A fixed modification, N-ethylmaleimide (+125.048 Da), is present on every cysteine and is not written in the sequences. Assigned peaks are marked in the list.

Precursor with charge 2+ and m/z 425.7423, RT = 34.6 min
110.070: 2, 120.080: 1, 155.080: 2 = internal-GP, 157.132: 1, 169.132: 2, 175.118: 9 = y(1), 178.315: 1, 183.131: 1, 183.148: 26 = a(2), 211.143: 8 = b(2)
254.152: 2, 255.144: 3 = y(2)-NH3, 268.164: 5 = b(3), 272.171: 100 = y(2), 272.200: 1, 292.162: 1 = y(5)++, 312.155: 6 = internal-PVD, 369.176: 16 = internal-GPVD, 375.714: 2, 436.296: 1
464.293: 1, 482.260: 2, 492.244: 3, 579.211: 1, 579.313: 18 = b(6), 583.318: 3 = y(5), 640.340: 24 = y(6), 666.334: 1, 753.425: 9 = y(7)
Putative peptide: PLGPVDPR
Assignment confidence: near certain, 99%
Elemental formula: C38H63N11O11
Error: -0.9 ppm
Bond coverage: 5 of 7
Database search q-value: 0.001
Measured neutral mass: 849.470 Da
Residues the ladder does not order: P4-D6

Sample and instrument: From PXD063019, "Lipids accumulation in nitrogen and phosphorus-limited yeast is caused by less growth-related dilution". Species listed for the study: Yarrowia lipolytica and Rhodotorula toruloides. Recorded for this sample: strain: IFO0880; material: cells; method: label-free data-dependent acquisition, Orbitrap Fusion Lumos. Cleaved with trypsin. Fragmentation: HCD.